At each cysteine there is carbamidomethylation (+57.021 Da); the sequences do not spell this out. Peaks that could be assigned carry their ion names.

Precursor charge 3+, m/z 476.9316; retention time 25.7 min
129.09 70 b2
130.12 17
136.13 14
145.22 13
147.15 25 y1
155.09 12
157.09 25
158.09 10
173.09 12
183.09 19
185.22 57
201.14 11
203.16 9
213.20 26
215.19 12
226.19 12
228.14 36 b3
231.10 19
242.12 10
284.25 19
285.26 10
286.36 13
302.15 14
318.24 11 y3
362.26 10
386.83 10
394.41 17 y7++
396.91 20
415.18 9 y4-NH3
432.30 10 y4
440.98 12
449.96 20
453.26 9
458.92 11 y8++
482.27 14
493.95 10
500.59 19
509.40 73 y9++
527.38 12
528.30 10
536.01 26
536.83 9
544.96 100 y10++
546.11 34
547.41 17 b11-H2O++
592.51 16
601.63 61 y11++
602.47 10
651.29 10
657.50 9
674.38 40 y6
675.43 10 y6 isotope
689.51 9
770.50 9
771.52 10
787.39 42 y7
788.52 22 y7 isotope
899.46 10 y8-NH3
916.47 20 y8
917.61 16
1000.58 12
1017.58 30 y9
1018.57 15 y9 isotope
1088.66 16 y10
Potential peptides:
* GAVLATELKNNGNK (confidence 99%)
Modified residues: none
Chemical formula: C60H105N19O21
Precursor error: -0.2 ppm
Cleavages seen: 10 of 13
Neutral mass: 1427.773 Da
Order taken from the database: G1-A2, K9-N10, G12-N13

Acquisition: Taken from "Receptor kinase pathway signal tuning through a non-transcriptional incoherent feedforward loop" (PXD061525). Taxon: Arabidopsis thaliana. The sample: treatment: CLE45 peptide; material: seedlings; dose: 20 nM; time: 2 h treatment; extract: anti-GFP immunoprecipitate, MAKR5 gel band 60-100 kDa. Protease used: trypsin. MS instrument: Orbitrap Fusion. The fragment scans are low resolution (about ±0.5 m/z).